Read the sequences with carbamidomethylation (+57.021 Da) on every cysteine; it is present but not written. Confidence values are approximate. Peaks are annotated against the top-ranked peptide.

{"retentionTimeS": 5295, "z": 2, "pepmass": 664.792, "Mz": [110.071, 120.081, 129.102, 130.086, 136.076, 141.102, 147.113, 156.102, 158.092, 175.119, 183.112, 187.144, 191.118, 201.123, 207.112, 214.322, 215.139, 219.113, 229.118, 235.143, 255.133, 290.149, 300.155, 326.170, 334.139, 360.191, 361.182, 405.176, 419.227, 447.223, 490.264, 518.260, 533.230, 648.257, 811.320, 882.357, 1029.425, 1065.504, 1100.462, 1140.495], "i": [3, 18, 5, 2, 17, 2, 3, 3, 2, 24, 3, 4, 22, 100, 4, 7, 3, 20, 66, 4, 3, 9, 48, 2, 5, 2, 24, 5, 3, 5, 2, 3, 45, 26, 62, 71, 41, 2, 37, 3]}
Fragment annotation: [(120.081, "Imm-F"), (136.076, "Imm-Y"), (158.092, "y1-NH3+"), (175.119, "y1+"), (191.118, "int. AF-CO"), (201.123, "a2+"), (219.113, "int. AF"), (229.118, "b2+"), (290.149, "y2+"), (300.155, "b3+"), (361.182, "y3+"), (419.227, "a4+"), (447.223, "b4+"), (490.264, "a5+"), (518.260, "b5+"), (533.230, "y5+"), (648.257, "y6+"), (811.320, "y7+"), (882.357, "y8+"), (1029.425, "y9+"), (1100.462, "y10+")]
Rank 1: DIAFAYDGDADR
Probability correct: 0.99
Molecular formula: C57H81N15O22
Intensity explained: 91%
Backbone bonds with an ion: 9 of 11
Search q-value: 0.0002
Neutral mass: 1327.569 Da
Residues the ladder does not order: D1-I2, G8-D9

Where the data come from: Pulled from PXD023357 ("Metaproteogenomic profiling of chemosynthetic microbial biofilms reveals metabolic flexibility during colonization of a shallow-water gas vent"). The sample: organism: microbial mat metagenome (Epsilon- and Gammaproteobacteria); material: filamentous microbial biofilm; setting: shallow-water marine gas vent, about 3 m depth; extract: total protein, Laemmli buffer and urea, in-gel trypsin digest; method: label-free nanoLC-MS/MS, C18, Q Exactive HF, data-dependent acquisition. For digestion, trypsin was used.